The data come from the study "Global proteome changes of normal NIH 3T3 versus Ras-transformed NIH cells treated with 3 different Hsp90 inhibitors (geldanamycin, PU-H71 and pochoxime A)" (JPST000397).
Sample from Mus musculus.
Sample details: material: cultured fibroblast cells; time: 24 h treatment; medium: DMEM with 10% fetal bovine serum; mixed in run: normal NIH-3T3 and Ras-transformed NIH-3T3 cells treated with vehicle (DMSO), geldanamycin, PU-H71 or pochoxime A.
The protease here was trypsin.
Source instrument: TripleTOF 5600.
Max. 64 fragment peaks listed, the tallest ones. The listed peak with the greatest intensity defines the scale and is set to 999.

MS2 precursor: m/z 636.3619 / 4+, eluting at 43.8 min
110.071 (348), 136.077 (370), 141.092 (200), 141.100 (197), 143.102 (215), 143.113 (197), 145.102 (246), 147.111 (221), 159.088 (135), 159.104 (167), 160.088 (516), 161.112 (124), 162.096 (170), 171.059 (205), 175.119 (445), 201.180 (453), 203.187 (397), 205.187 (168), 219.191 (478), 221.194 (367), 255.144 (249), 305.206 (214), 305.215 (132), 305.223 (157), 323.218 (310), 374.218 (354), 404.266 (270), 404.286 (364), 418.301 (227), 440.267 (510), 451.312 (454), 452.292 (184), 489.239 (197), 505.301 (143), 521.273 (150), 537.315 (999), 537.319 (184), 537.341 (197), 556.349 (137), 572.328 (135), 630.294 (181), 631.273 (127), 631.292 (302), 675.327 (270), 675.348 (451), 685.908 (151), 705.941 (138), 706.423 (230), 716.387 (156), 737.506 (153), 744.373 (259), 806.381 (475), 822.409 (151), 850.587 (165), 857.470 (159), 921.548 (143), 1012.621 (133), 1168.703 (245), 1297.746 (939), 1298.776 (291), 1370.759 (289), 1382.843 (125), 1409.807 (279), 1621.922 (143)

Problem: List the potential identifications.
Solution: [+304.2054]-K[+304.2054]SSTVGEIVNLMSVDAQR 0.90

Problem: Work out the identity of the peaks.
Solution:
  175.119 y1
  374.218 y3
  404.266 b2-NH3 2+
  489.239 y4
  556.349 b5 2+
  675.348 y6
  737.506 b1
  806.381 y7
  1012.621 b4
  1168.703 b6
  1297.746 b7

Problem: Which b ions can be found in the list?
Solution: b1, b4, b5, b6 and b7.

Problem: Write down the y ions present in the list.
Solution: y1, y3, y4, y6 and y7.

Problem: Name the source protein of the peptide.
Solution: Multidrug resistance-associated protein 1 (Abcc1, O35379), residues 417 to 434.

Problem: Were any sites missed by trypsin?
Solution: 1, located after K1.